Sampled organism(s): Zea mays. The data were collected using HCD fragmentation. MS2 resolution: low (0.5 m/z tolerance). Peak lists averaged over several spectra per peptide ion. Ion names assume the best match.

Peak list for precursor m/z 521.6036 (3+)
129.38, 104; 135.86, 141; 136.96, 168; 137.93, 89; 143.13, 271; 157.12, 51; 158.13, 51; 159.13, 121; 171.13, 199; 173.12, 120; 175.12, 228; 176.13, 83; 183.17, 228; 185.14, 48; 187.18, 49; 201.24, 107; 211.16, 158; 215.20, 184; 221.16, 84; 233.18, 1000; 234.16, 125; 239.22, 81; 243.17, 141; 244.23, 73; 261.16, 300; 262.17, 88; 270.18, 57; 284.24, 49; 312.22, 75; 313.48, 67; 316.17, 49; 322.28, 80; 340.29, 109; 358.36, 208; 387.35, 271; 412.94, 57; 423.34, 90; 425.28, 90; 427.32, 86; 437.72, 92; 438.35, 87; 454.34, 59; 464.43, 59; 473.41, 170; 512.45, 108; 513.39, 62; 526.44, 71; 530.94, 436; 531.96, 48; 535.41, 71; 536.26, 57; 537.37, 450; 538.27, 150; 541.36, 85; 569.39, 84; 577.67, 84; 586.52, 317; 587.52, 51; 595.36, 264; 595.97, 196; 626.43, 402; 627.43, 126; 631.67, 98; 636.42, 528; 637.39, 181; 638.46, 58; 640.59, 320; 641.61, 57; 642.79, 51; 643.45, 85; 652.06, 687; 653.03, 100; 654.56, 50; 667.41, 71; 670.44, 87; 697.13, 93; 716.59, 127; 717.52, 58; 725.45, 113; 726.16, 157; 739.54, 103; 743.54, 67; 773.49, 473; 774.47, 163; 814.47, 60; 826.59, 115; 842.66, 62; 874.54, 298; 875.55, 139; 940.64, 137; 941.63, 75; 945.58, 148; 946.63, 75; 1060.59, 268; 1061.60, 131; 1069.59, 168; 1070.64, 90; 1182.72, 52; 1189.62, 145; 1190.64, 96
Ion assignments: 175.12 is y1+; 322.28 is y2+; 423.34 is y3+; 537.37 is y4+; 636.42 is y5+; 773.49 is y6+; 387.35 is y6++; 874.54 is y7+; 437.72 is y7++; 945.58 is y8+; 473.41 is y8++; 1060.59 is y9+; 530.94 is y9++; 1189.62 is y10+; 595.36 is y10++; 652.06 is y11++; 725.45 is y12++; 261.16 is b2+; 157.12 is y1-H2O+; 586.52 is y10-H2O++; 243.17 is b2-H2O+; 233.18 is a2+; 538.27 is y4+ M+1; 637.39 is y5+ M+1; 774.47 is y6+ M+1; 875.55 is y7+ M+1; 946.63 is y8+ M+1; 1061.60 is y9+ M+1; 1190.64 is y10+ M+1
Candidate: LFLEDATHVNTFR
Match confidence: 0.99
Could also be: none close
Molecular formula: C71H107N19O21; Monoisotopic mass: 1561.7889 Da; Explained intensity: 50%; Cleavages seen: 12 of 12; Stretches of unproven order: none